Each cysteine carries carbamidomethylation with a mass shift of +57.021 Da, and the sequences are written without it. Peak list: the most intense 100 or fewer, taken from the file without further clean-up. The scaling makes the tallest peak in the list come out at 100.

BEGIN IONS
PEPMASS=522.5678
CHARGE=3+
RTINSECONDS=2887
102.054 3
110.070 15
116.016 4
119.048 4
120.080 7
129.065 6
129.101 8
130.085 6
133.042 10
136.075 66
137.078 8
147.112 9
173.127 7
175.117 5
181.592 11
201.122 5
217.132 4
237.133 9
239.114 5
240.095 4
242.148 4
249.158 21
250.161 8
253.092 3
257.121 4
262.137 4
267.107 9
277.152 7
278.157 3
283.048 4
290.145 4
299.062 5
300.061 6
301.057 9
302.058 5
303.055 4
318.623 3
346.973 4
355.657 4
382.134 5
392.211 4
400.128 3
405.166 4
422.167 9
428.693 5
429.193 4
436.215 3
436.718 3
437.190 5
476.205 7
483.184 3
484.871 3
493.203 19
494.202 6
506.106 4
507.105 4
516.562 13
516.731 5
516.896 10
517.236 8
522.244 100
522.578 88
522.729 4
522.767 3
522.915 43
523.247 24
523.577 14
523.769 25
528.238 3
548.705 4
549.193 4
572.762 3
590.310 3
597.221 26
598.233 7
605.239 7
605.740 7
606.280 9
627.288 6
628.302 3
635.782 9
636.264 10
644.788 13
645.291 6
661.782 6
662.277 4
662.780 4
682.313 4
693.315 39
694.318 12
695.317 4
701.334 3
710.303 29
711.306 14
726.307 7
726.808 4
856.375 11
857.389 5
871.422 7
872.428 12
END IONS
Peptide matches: {"HESENLYSIACDK": "99%"}
Modifications: only the fixed ones; Monoisotopic mass: 1564.6828 Da; Bonds covered: 10 of 12; Source protein: Collagen alpha-2(VI) chain (COL6A2, P12110); Residues: 767-779; Taxon: Homo sapiens; Neutral mass: 1564.682 Da; Order not shown by the fragments: H1-E2, S3-E4
Ion assignments: 102.05: immonium E, 110.07: immonium H, 129.10: y1-H2O, 130.09: y1-NH3, 133.04: immonium C(cam), 136.08: immonium Y, 137.08: immonium Y 13C, 147.11: y1, 173.13: internal SI-CO, 201.12: internal SI, 239.11: a2, 249.16: internal LY-CO, 250.16: internal LY-CO 13C, 262.14: y2, 267.11: b2, 277.15: internal LY, 278.16: internal LY 13C, 355.66: b6++, 422.17: y3, 428.69: y7++, 429.19: y7++ 13C, 437.19: b7++, 483.18: b4, 493.20: y4, 494.20: y4 13C, 516.56: p-H2O+++, 516.90: p-H2O+++ 13C, 528.24: b9-H2O++, 572.76: b10++, 597.22: b5, 606.28: y5, 682.31: a6, 693.32: y6, 694.32: y6 13C, 695.32: y6 13C2, 710.30: b6, 711.31: b6 13C, 856.38: y7

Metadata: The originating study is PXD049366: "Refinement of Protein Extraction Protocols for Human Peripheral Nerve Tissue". In terms of species, the sample is from Homo sapiens. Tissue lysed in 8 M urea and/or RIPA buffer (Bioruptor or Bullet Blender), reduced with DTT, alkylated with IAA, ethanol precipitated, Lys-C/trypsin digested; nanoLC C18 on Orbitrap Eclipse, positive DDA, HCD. Experimental condition: material: sural nerve tissue, fresh frozen; extract: RIPA buffer, Bullet Blender. Protein cleavage by trypsin. MS instrument: Orbitrap Eclipse | fragmentation: HCD.